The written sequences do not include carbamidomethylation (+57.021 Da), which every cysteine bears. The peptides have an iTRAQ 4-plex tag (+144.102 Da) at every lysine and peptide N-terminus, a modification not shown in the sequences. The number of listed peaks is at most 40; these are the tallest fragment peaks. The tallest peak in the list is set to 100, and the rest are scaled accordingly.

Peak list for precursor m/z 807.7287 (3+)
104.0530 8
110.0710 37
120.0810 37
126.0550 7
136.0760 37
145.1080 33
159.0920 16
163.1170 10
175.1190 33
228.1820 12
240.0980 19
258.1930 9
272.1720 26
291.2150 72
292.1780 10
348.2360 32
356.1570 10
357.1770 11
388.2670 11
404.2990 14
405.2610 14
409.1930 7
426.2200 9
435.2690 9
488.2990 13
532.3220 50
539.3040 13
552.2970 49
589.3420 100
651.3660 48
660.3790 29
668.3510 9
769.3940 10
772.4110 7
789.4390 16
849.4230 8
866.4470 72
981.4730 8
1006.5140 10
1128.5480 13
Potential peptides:
1. FIM(ox)VPSGNMGVFDPTEIHNR (very high)
Modified residues: oxidation on M3
Matched intensity: 48%
Protein match: Protein cornichon homolog 4 (Cnih4, Q9CX13)
Location: 85-104
Species: Mus musculus
Stretches of unproven order: P5-N8, M9-V11, H18-N19
Fragment matches:
| m/z | ion |
|---|---|
| 866.45 | y7 |
| 552.30 | b3 |
| 651.37 | b4 |
| 120.08 | imm. F |
| 110.07 | imm. H |
| 145.11 | whole tag |
| 175.12 | y1 |
| 405.26 | b2 |
| 539.30 | y4 |
| 488.30 | b3-CH4SO |
| 1128.55 | y9 |
| 292.18 | b1 |
| 769.39 | y6 |
| 1006.51 | b8 |
| 356.16 | int. PSGN |
| 668.35 | y5 |
| 426.22 | y3 |
| 981.47 | y8 |
| 849.42 | y7-NH3 |
| 104.05 | imm. M |
| 409.19 | y3-NH3 |

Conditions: The sample analysed here came from Mus musculus. Experimental condition: material: sperm; itraq mix: Cmtm4 knockout and wild type. Digestion enzyme: trypsin. Spectra from Q Exactive.